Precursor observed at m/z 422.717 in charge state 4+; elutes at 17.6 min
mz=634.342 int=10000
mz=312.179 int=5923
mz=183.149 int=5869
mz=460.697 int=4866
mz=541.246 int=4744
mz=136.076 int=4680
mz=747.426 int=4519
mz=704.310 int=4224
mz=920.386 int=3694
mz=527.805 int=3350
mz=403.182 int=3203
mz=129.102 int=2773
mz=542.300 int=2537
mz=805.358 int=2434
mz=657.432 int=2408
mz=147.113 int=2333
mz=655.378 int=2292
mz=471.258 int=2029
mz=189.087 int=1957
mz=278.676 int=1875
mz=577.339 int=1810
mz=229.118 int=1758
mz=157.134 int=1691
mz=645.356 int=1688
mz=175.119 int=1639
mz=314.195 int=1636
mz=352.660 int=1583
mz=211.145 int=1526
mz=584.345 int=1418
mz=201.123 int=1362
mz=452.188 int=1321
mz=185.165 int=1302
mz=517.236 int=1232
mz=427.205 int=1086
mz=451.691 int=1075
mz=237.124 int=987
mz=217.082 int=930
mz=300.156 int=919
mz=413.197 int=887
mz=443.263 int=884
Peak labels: 175.12 [y1 +R], 312.18 [y2 +H], 427.21 [y3 +D], 541.25 [y4 +N], 704.31 [y5 +Y], 352.66 [y5²⁺], 805.36 [y6 +T], 403.18 [y6²⁺], 920.39 [y7 +D], 460.70 [y7²⁺], 517.24 [y8²⁺ +I], 471.26 [b4], 584.35 [b5 +I], 655.38 [b6 +A], 451.69 [y7-H2O²⁺], 452.19 [y7-NH3²⁺], 443.26 [a4], 189.09 [int. DT-CO], 201.12 [int. DI-CO], 217.08 [int. DT], 229.12 [int. DI], 300.16 [int. DIA], 136.08 [imm(Y)]
Proposed peptide: INKDIAIDTYNDHR
Confidence in the match: 99%
Mods: none | Molecular formula: C72H114N22O25 | Share of listed intensity explained: 54% | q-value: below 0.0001 | From protein: 3-phosphoshikimate 1-carboxyvinyltransferase (aroA, F0RDQ4) | Position in protein: 353-366 | Order taken from the database: I1-D4

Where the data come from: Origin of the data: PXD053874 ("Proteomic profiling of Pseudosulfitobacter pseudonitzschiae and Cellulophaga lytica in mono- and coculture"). Organisms in this study: Cellulophaga lytica and Pseudosulfitobacter pseudonitzschiae. Recorded for this sample: material: cells from agar colonies; medium: RMAR agar (1.2% agar). The peptides come from proteins digested with trypsin. The mass spectrometer used was Orbitrap Exploris 480, with HCD as the fragmentation method.